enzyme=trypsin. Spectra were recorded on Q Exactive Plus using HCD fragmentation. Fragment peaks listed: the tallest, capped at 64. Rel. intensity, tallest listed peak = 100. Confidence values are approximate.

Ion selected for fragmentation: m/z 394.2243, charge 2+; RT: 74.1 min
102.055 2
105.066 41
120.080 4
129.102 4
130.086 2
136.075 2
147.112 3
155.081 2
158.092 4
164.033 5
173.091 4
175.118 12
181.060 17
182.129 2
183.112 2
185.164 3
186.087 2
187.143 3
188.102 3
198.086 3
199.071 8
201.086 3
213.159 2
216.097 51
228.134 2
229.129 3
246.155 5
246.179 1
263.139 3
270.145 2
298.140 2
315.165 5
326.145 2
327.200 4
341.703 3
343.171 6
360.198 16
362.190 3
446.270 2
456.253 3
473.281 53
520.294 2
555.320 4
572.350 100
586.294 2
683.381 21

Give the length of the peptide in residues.
7 residues.

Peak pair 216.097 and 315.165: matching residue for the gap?
The separation is 99.068, consistent with valine (V) at residue mass 99.068.

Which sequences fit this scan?
SQVLNAR
Confidence: 99%
Alternative assignments: none

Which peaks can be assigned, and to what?
y1-NH3+ (158.092); y1+ (175.118); internal-VL-CO (185.164); internal-NA (186.087); a2+ (188.102); b2-H2O+ (198.086); b2-NH3+ (199.071); internal-VL (213.159); b2+ (216.097); internal-QV (228.134); y2-NH3+ (229.129); y2+ (246.155); b3-NH3+ (298.140); b3+ (315.165); internal-VLN (327.200); y3-NH3+ (343.171); y3+ (360.198); y4-NH3+ (456.253); y4+ (473.281); y5-NH3+ (555.320); y5+ (572.350); y6-NH3+ (683.381)

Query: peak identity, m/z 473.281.
m/z 473.281 corresponds to y4+, i.e. the last 4 residues (LNAR), charge 1+.

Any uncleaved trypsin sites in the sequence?
No site was missed.

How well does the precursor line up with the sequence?
Taking 394.2247 as the calculated m/z, the error equals -1.0 ppm.

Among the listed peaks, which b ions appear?
b2 and b3.